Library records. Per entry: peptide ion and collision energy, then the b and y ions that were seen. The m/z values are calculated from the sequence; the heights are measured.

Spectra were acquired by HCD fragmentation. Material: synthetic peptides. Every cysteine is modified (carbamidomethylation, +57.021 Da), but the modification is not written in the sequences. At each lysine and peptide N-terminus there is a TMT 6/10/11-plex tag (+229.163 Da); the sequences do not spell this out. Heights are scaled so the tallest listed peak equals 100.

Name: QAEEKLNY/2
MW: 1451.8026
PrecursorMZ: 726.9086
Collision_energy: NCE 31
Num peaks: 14
296.124 2 y2
358.229 42 b1
429.266 17 b2
522.808 38 b5++
558.308 26 b3
579.350 55 b6++
636.372 100 b7++
687.351 26 b4
766.466 24 y4
895.509 22 y5
1024.551 16 y6
1044.609 3 b5
1095.588 43 y7
1157.693 1 b6

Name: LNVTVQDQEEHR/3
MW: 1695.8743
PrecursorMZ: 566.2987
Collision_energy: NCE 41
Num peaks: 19
156.593 2 y2++
175.119 38 y1
312.178 33 y2
343.254 21 b1
407.178 1 y6++
441.220 12 y3
457.297 100 b2
556.366 58 b3
570.263 14 y4
571.265 3 y9++
657.413 50 b4
698.322 25 y5
756.482 10 b5
813.349 23 y6
884.540 1 b6
941.407 18 y7
999.567 2 b7
1040.476 7 y8
1141.523 1 y9

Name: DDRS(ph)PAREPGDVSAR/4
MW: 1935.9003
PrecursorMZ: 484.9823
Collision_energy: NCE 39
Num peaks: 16
175.119 100 y1
246.156 10 y2
308.666 52 b3++
333.188 48 y3
345.197 68 b1
351.182 14 y7++
392.165 29 b4++
432.257 81 y4
460.224 40 b2
502.558 11 b11+++
529.273 15 y10++
547.283 26 y5
577.799 96 y11++
604.305 23 y6
701.358 53 y7
830.400 13 y8

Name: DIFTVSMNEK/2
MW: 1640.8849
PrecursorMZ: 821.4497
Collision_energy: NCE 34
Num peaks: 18
345.197 100 b1
376.276 57 y1
458.281 72 b2
505.318 21 y2
605.350 53 b3
619.361 31 y3
706.397 58 b4
750.402 25 y4
805.466 46 b5
837.434 96 y5
892.498 29 b6
936.502 36 y6
1023.538 7 b7
1037.550 38 y7
1137.581 10 b8
1184.618 47 y8
1266.624 15 b9
1297.702 19 y9

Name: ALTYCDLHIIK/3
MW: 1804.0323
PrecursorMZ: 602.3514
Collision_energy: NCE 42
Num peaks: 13
301.207 17 b1
370.255 11 y4++
376.276 57 y1
414.291 21 b2
489.360 100 y2
515.339 37 b3
602.444 58 y3
678.402 18 b4
739.503 11 y4
838.433 5 b5
852.587 2 y5
953.460 73 b6
1066.544 18 b7

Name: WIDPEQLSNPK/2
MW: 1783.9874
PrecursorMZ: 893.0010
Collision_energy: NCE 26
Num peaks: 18
376.276 3 y1
416.250 14 b1
473.328 31 y2
529.334 14 b2
571.324 1 y8++
587.371 6 y3
644.361 100 b3
674.403 9 y4
787.488 5 y5
870.456 6 b5
915.546 5 y6
998.514 4 b6
1111.599 5 b7
1141.641 73 y8
1198.631 3 b8
1256.668 10 y9
1312.673 13 b9
1369.752 7 y10

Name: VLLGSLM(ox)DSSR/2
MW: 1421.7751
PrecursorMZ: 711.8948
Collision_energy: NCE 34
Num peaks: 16
175.119 23 y1
262.151 5 y2
329.239 78 b1
349.183 100 y3
442.323 56 b2
464.210 8 y4
555.407 42 b3
612.428 12 b4
699.460 18 b5
812.544 21 b6
868.383 17 y8
959.580 5 b7
981.467 11 y9
1074.607 13 b8
1094.551 19 y10
1248.671 4 b10

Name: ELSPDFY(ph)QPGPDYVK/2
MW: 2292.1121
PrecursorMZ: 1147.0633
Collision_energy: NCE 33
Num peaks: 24
359.213 53 b1
376.276 81 y1
472.297 59 b2
475.344 20 y2
559.329 100 b3
638.407 65 y3
656.382 3 b4
771.409 63 b5
850.487 22 y5
867.903 3 y12++
907.509 12 y6
918.477 15 b6
1004.561 99 y7
1132.620 6 y8
1161.507 13 b7
1289.565 29 b8
1375.650 3 y9
1443.640 4 b10
1522.718 10 y10
1637.745 3 y11
1655.719 7 b12
1734.798 7 y12
1821.830 3 y13
1917.851 2 b14

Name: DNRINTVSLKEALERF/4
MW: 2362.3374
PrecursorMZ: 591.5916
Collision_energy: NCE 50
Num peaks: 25
166.086 15 y1
226.119 10 y3++
308.174 26 b3++
322.187 35 y2
345.197 100 b1
421.738 10 b5++
451.230 7 y3
459.240 24 b2
472.262 18 b6++
521.796 10 b7++
533.991 14 b10+++
561.329 4 y7++
564.314 5 y4
565.312 26 b8++
577.005 26 b11+++
600.684 4 b12+++
615.341 3 b3
621.854 7 b9++
635.351 20 y5
661.388 6 y9++
728.425 4 b4
764.394 13 y6
818.467 4 y12++
842.468 3 b5
1242.700 5 b9